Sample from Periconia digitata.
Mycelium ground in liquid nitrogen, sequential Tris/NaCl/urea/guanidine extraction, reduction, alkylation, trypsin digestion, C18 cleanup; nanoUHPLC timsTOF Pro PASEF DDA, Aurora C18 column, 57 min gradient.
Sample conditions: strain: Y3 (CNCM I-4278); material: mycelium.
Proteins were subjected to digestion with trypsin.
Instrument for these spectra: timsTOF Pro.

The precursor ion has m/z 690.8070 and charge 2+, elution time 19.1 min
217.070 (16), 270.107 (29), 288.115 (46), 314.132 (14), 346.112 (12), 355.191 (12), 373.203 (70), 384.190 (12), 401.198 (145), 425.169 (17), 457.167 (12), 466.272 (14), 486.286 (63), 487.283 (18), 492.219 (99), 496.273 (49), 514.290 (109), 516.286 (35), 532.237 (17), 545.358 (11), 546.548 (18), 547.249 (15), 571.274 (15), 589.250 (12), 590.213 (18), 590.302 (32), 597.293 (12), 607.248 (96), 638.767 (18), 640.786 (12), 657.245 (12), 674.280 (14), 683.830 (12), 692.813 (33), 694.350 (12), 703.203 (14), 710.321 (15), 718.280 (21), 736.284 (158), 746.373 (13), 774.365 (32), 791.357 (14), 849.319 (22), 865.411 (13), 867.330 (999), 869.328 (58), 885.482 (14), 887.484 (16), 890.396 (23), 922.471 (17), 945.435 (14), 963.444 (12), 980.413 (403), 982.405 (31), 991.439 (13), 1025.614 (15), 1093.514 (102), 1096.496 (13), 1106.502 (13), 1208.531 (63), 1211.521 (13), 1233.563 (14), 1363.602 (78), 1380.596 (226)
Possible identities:
#1 ATDLIMEDGQC(cam)K	0.99
Mods: carbamidomethylation on C11 | Precursor mass error: -4.8 ppm | Species: Periconia digitata | Precursor neutral mass: 1379.599 Da
Assigned peaks: 270.107 -> b3-H2O; 288.115 -> b3; 373.203 -> a4; 401.198 -> b4; 425.169 -> y7-H2O²⁺; 486.286 -> a5; 492.219 -> y4; 496.273 -> b5-H2O; 514.290 -> b5; 547.249 -> y9²⁺; 589.250 -> y5-H2O; 590.213 -> y5-NH3; 607.248 -> y5; 718.280 -> y6-H2O; 736.284 -> y6; 746.373 -> a7; 774.365 -> b7; 849.319 -> y7-H2O; 867.330 -> y7; 980.413 -> y8; 1093.514 -> y9; 1208.531 -> y10